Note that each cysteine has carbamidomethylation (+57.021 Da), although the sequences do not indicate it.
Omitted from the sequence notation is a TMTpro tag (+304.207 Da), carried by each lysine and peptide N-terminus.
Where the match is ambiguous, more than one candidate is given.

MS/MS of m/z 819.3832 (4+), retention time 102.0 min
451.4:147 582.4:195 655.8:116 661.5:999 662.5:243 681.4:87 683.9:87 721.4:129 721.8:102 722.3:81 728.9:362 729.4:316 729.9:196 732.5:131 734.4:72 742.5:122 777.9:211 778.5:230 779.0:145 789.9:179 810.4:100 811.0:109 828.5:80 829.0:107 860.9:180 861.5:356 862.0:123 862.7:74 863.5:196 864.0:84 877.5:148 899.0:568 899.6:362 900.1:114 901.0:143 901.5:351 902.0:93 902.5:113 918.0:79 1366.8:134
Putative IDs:
1. DFNPVCGTDMITYPNECTLCMK, probability 0.90
Elemental formula: C127[13C]14H222N30[15N]4O44S5; Calculated mass: 3273.5134 Da; Intensity explained: 28%; Backbone bonds with an ion: 10 of 21; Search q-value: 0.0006; Neutral mass: 3273.504 Da; Residues the ladder does not order: D1-N3, C6-M10, P14-L19
Assigned peaks: y1 at 451.4, y2 at 582.4, b3 at 681.4, b10^2 at 721.4, y9^2 at 728.9, y3 at 742.5, b11^2 at 777.9, b4 at 778.5, y10^2 at 810.4, b12^2 at 828.5, y11^2 at 860.9, b5 at 877.5, b13-H2O^2 at 901.0

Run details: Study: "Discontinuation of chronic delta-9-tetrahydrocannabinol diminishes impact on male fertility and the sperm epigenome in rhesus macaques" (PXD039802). The sample derives from Macaca mulatta. Sample details: run type: fraction series; material: seminal fluid; mixed conditions: pre-THC, moderate THC, heavy THC and post-discontinuation samples plus pooled reference. Protein cleavage by trypsin. Source instrument: Orbitrap Fusion. Low-resolution MS/MS; allow 0.5 m/z on fragment masses.